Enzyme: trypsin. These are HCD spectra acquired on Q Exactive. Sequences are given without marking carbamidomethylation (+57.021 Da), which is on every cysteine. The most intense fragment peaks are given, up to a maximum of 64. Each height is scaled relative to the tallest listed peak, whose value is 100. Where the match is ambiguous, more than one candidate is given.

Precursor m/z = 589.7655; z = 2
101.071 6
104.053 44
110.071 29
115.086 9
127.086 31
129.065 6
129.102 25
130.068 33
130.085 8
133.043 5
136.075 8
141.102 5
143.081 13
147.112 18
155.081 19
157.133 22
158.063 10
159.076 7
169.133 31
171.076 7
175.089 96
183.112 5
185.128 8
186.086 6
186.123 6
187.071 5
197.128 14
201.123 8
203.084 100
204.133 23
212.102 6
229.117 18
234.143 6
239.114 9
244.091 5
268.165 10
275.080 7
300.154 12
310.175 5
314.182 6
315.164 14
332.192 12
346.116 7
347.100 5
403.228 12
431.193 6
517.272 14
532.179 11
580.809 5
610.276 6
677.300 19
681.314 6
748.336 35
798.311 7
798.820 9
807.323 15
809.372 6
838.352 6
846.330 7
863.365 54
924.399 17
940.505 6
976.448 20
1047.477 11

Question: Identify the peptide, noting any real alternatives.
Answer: MAIDACNAQGK 99%

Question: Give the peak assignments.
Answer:
- 101.071: imm Q
- 104.053: imm M
- 129.102: y1-H2O+
- 130.085: y1-NH3+
- 133.043: imm C(cam)
- 147.112: y1+
- 157.133: internal AI-CO
- 159.076: internal DA-CO
- 175.089: a2+
- 185.128: internal AI
- 186.086: internal NA
- 186.123: y2-H2O+
- 187.071: internal DA
- 201.123: internal ID-CO
- 203.084: b2+
- 204.133: y2+
- 229.117: internal ID
- 275.080: internal CN
- 300.154: internal AID
- 314.182: y3-H2O+
- 315.164: y3-NH3+
- 332.192: y3+
- 346.116: internal ACN
- 347.100: internal DAC
- 403.228: y4+
- 431.193: b4+
- 517.272: y5+
- 677.300: y6+
- 748.336: y7+
- 846.330: y8-NH3+
- 863.365: y8+
- 976.448: y9+
- 1047.477: y10+

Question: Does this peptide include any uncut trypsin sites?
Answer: Count: 0.

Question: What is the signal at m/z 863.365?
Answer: The m/z 863.365 peak is y8+, meaning the last 8 residues (DACNAQGK), charge 1+.

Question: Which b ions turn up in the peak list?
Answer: b2 and b4.